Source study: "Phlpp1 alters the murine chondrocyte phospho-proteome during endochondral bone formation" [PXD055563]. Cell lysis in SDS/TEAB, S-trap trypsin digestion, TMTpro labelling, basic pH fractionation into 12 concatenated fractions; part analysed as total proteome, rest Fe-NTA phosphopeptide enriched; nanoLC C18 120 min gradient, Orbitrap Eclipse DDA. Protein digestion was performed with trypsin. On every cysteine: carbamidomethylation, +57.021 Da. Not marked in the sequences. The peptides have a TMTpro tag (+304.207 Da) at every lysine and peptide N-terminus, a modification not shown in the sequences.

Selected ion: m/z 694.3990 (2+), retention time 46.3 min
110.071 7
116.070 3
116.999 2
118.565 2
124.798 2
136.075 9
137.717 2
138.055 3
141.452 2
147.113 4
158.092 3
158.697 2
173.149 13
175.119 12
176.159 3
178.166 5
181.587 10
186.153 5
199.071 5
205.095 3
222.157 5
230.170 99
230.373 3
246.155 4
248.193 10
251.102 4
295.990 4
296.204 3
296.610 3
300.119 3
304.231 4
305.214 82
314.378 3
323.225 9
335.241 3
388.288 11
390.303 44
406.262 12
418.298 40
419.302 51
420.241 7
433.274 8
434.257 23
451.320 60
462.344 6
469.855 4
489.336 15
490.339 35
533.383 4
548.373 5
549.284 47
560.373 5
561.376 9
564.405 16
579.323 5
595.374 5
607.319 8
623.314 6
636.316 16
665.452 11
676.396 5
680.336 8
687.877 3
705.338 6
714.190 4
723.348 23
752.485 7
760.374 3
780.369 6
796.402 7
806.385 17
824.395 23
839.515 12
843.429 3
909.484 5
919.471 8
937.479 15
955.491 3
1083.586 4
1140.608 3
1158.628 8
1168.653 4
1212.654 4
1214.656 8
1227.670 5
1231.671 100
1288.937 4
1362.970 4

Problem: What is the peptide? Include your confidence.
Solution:
#1 EDSSTLK, 99%

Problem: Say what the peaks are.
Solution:
451.320,y1
564.405,y2
665.452,y3
752.485,y4
839.515,y5
434.257,b1
549.284,b2
636.316,b3
723.348,b4
824.395,b5
937.479,b6
705.338,b4-H2O
806.385,b5-H2O
919.471,b6-H2O
406.262,a1
796.402,a5
909.484,a6
305.214,whole tag

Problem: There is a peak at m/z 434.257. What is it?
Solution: m/z: 434.257 | Ion: b1 | Description: the first residue (E), charge 1+

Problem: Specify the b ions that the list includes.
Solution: b1, b2, b3, b4, b5 and b6.

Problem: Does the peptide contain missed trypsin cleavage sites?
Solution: No missed cleavages.

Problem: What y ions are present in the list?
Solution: y1, y2, y3, y4 and y5.